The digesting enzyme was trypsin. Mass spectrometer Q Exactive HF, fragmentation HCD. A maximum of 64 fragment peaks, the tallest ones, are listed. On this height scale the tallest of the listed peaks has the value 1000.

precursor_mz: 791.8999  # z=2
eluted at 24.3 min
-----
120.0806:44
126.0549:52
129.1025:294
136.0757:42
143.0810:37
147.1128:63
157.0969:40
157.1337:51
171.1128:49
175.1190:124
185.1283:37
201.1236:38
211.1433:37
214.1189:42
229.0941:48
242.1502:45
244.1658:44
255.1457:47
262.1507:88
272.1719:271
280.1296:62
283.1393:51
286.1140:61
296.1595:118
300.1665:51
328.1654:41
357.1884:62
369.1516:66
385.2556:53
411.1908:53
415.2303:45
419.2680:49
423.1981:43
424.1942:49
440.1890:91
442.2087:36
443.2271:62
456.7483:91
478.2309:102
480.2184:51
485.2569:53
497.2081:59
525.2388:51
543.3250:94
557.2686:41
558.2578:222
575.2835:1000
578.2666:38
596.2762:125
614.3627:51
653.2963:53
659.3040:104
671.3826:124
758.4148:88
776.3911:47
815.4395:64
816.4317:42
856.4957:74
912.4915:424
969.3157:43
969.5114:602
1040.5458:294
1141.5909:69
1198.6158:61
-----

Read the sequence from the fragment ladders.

Since the precursor at m/z 791.8999 has charge 2+, its neutral mass is 1581.785 Da.

y ions, from the C-terminus, starting at water plus a proton (19.018):
y1 175.1190: +156.1012 = R
y2 272.1719: +97.0529 = P
y3 385.2556: +113.0837 = L/I
y5 543.3250: +158.0694 = tentatively A + S, or G + T, order unknown
y6 614.3627: +71.0377 = A
y7 671.3826: +57.0199 = G
y8 758.4148: +87.0322 = S
y9 815.4395: +57.0247 = G
y10 912.4915: +97.0520 = P
y11 969.5114: +57.0199 = G
y12 1040.5458: +71.0344 = A
y13 1141.5909: +101.0451 = T
y14 1198.6158: +57.0249 = G
Remainder from the last y ion to MH+: 384.18 = a gap that this step does not resolve

b ladder, read from the N-terminal end, beginning with a proton (1.007):
b 157.0969: +156.0896 = tentatively R, or G + V, order unknown
b 214.1189: +57.0220 = G
b 328.1654: +114.0465 = possibly N, or G + G
b 442.2087: +114.0433 = possibly N, or G + G

From b 328.1654, y 1198.6158 and the neutral mass: 57.02 = G

That gives <gap 156.0896>G<gap 114.0465>GGTAGPGSGA<gap 158.0694>LPR; these steps do not settle the rest. L stands for leucine or isoleucine, which have the same mass.

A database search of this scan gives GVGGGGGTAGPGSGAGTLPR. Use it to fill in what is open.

The gap of 156.0896 is GV, calculated 156.090.
The gap of 114.0465 is GG, calculated 114.043.
The gap of 158.0694 is GT, calculated 158.069.
Whole peptide: calculated 1581.786 Da, measured 1581.785.

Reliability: 0.99
Assigned peaks:
969.5114  y11
912.4915  y10
1040.5458  y12
129.1025  a2
272.1719  y2
596.2762  b9-H2O
175.1190  y1
671.3826  y7
543.3250  y5
456.7483  y10 2+
758.4148  y8
1141.5909  y13
815.4395  y9
1198.6158  y14
653.2963  b10-H2O
385.2556  y3
485.2569  y11 2+
283.1393  internal AGPG
525.2388  b8-H2O
614.3627  y6
300.1665  a5
424.1942  b7-H2O
229.0941  internal GGGG
255.1457  y2-NH3
214.1189  b3
328.1654  b5
157.0969  b2
211.1433  internal LP
442.2087  b7